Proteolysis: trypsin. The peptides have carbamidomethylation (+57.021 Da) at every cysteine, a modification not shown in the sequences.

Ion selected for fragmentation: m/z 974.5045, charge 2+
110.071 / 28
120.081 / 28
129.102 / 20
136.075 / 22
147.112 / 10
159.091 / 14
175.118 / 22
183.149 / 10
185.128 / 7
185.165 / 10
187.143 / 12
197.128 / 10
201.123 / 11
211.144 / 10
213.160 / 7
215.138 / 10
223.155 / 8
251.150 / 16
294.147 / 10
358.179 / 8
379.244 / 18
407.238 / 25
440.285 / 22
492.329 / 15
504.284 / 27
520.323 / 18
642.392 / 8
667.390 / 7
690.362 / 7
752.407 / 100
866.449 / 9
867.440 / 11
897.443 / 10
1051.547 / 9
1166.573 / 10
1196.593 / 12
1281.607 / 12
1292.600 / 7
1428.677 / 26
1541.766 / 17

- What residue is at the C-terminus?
  R, that is, arginine.

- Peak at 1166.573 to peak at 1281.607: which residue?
  The gap is 115.034, which matches aspartate (D), residue mass 115.027.

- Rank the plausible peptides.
  1) VGLHLFDDLADPSFFVR	high, 99%

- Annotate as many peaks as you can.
  - 175.12: y1 +R
- 752.41: y6
- 867.44: y7 +D
- 1051.55: y9 +LA
- 1166.57: y10 +D
- 1281.61: y11 +D
- 1428.68: y12 +F
- 1541.77: y13 +L
- 407.24: b4
- 520.32: b5 +L
- 667.39: b6 +F
- 897.44: b8 +DD
- 1196.59: b11 +LAD
- 129.10: a2
- 379.24: a4
- 492.33: a5
- 185.13: internal-LA
- 223.16: internal-LH-CO
- 251.15: internal-LH
- 110.07: immonium H
- 120.08: immonium F

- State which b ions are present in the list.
  b4, b5, b6, b8 and b11.